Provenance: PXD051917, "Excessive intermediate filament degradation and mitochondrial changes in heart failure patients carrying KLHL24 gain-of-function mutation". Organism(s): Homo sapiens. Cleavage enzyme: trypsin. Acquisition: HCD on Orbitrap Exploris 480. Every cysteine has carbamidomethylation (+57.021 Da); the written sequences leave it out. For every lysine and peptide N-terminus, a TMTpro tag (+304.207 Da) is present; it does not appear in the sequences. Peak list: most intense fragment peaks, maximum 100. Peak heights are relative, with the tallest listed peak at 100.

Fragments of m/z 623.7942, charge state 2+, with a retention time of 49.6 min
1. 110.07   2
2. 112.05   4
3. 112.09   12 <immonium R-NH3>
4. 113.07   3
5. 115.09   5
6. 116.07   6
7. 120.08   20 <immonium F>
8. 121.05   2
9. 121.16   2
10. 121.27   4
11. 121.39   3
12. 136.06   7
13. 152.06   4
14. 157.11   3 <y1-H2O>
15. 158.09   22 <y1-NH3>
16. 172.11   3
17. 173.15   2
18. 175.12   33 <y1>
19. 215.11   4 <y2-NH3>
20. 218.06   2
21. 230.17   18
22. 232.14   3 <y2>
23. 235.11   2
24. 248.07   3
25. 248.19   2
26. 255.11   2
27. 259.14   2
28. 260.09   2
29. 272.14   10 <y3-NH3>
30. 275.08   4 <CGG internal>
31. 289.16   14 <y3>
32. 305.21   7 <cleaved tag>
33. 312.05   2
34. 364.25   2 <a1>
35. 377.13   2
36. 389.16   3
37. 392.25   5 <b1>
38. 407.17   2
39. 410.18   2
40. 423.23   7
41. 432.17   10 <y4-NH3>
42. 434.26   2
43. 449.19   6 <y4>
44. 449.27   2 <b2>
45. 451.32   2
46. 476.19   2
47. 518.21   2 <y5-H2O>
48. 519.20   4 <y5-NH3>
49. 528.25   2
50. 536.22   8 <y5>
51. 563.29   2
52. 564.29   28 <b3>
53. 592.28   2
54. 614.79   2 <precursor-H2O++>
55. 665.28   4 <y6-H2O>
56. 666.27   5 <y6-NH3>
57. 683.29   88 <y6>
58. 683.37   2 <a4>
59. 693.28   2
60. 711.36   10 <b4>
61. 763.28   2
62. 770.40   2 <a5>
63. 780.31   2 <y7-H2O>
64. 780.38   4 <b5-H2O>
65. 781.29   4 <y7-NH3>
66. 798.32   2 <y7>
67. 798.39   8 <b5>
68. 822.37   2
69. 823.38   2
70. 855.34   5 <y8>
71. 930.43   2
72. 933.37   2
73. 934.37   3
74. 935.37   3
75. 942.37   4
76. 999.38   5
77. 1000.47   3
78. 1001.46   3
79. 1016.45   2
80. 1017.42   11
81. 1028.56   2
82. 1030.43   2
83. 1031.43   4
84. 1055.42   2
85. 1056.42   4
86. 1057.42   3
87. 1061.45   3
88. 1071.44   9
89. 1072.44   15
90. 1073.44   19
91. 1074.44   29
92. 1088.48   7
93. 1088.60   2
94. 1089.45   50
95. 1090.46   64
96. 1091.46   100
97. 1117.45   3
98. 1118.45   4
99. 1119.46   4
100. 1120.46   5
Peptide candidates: {"SGDFSCGGR": "confident"}
Monoisotopic mass: 1245.5733 Da | Error: +0.5 ppm | Protein match: Low-density lipoprotein receptor (LDLR, P01130) | Taxon: Homo sapiens | Residues whose order the peaks leave open: none